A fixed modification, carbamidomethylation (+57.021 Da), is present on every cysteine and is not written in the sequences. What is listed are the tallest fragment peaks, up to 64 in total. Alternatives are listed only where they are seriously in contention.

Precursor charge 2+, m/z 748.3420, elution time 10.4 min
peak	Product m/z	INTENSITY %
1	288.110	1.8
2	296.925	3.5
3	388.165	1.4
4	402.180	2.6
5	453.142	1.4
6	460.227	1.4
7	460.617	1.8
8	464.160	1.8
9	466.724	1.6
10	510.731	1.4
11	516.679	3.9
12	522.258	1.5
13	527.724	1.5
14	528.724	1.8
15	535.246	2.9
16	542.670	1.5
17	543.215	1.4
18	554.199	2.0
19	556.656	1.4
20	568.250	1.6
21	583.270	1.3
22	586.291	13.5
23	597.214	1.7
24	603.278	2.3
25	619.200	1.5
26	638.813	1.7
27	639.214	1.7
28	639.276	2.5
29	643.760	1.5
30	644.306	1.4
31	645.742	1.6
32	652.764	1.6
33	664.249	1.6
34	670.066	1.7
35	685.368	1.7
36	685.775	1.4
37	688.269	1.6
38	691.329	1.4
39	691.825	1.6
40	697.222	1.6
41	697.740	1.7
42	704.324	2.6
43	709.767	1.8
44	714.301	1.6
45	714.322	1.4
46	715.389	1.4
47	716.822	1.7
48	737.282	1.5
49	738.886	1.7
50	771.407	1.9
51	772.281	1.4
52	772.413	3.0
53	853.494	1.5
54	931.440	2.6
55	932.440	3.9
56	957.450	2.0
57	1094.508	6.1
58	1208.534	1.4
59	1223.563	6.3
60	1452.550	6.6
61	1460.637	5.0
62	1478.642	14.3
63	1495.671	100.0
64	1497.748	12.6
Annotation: 586.291 is y6 | 771.407 is y8 +GK | 931.440 is y9 +C | 1094.508 is y10 +Y | 402.180 is b3 +CLQ | 603.278 is y11-NH3^2 | 652.764 is b12-NH3^2 | 1495.671 is prec
Rank 1: CLQYCGKPEGAGR
P(correct): 90%
Modifications: only the fixed ones
Calculated monoisotopic mass: 1494.6708 Da
Error: -0.9 ppm
Intensity explained: 49%
Backbone bonds with an ion: 4 of 12
Residues whose order the peaks leave open: C1-Q3, G6-K7, P8-R13

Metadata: Protein cleavage by trypsin. The measurements were made on timsTOF Pro.